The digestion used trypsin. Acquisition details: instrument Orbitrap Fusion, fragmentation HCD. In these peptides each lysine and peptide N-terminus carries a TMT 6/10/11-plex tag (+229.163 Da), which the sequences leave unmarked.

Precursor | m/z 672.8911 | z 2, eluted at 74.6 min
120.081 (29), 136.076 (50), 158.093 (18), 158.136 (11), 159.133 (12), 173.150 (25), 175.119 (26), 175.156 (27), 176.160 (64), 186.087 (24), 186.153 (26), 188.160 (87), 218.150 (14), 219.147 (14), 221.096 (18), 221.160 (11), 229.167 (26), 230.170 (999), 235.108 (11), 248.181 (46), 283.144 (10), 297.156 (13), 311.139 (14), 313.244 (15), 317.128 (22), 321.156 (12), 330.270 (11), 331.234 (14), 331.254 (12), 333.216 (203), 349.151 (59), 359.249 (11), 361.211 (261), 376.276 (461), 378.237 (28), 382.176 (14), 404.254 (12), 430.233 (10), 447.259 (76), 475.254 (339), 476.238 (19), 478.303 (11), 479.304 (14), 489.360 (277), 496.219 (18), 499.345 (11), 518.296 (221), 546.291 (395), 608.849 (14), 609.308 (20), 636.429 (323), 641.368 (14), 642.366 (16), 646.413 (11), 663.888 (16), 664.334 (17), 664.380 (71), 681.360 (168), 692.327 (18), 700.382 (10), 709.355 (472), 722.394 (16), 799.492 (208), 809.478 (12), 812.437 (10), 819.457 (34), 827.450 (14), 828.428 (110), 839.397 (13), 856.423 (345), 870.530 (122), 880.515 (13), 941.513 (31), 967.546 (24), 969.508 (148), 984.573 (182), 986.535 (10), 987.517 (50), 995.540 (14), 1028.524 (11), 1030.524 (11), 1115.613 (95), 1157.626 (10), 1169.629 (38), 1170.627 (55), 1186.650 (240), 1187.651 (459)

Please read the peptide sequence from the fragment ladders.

The precursor ion at m/z 672.8911 carries charge 2+, so its neutral mass is 1343.768 Da.

With water plus a proton (19.018) as the starting point, the y ladder from the C-terminus reads:
y1 376.276: +357.258 = K(+229.16)
y2 489.360: +113.084 = L/I
y3 636.429: +147.069 = F
y4 799.492: +163.063 = Y
y5 870.530: +71.038 = A
y6 984.573: +114.043 = N
MH+ minus the last y ion: 360.20 = M with the terminal +229.16

b-ion ladder, read starting at the N-terminus, from a single proton (1.007):
b1 361.211: +360.204 = M with the terminal +229.16
b2 475.254: +114.043 = N
b3 546.291: +71.037 = A
b4 709.355: +163.064 = Y
b5 856.423: +147.068 = F
b6 969.508: +113.085 = L/I
Subtract the last b ion from the whole peptide (MH+, less water): 357.26 = K(+229.16)

The match is the peptide MNAYFLK. Its calculated mass is 1343.768 Da. The masses do not tell L from I, so that choice is not read from the ladders.

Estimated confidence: 99%
Explained peaks: 120.081 is immonium F; 136.076 is immonium Y; 158.093 is internal-NA-CO; 186.087 is internal-NA; 230.170 is whole tag; 235.108 is internal-AY; 283.144 is internal-YF-CO; 311.139 is internal-YF; 333.216 is a1; 349.151 is internal-NAY; 359.249 is y1-NH3; 361.211 is b1; 376.276 is y1; 382.176 is internal-AYF; 447.259 is a2; 475.254 is b2; 489.360 is y2; 496.219 is internal-NAYF; 518.296 is a3; 546.291 is b3; 636.429 is y3; 663.888 is precursor-H2O^2; 664.380 is precursor-NH3^2; 681.360 is a4; 692.327 is b4-NH3; 709.355 is b4; 799.492 is y4; 828.428 is a5; 839.397 is b5-NH3; 856.423 is b5; 870.530 is y5; 941.513 is a6; 967.546 is y6-NH3; 969.508 is b6; 984.573 is y6